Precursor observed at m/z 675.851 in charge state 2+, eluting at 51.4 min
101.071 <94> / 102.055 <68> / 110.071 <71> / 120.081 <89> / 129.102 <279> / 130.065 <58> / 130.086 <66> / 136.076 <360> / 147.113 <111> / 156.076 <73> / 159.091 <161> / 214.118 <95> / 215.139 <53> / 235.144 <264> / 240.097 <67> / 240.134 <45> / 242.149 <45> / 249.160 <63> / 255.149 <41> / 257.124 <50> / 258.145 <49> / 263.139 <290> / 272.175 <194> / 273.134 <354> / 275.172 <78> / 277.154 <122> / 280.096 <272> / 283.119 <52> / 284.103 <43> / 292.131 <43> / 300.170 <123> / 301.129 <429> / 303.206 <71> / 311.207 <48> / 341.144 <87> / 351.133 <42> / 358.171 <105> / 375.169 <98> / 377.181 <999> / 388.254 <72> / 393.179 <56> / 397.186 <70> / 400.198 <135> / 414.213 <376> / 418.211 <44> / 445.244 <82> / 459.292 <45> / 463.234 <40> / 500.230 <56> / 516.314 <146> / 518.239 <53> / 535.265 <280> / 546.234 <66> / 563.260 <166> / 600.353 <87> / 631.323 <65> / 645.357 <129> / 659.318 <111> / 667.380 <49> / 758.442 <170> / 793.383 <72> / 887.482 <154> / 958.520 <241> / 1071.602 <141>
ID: C[Trioxidation]KLAELEGALQK (0.80)
Neutral mass: 1349.687 Da
What each peak is:
  101.071 Imm-Q
  102.055 Imm-E
  129.102 y1-H2O
  130.086 y1-NH3
  147.113 y1
  242.149 internal GAL
  258.145 y2-NH3
  275.172 y2
  280.096 b2
  375.169 b3-H2O
  388.254 y3
  393.179 b3
  459.292 y4
  516.314 y5
  600.353 y11(2+)
  645.357 y6
  758.442 y7
  887.482 y8
  958.520 y9
  1071.602 y10

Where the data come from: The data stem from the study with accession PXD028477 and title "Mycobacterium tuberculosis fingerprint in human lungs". The study's record names Homo sapiens and Mycobacterium tuberculosis H37Rv. Sample conditions: material: exhaled breath condensate; extract: total protein, trypsin digest. Proteolysis was carried out with trypsin. The experiment used Q Exactive HF-X as its mass spectrometer.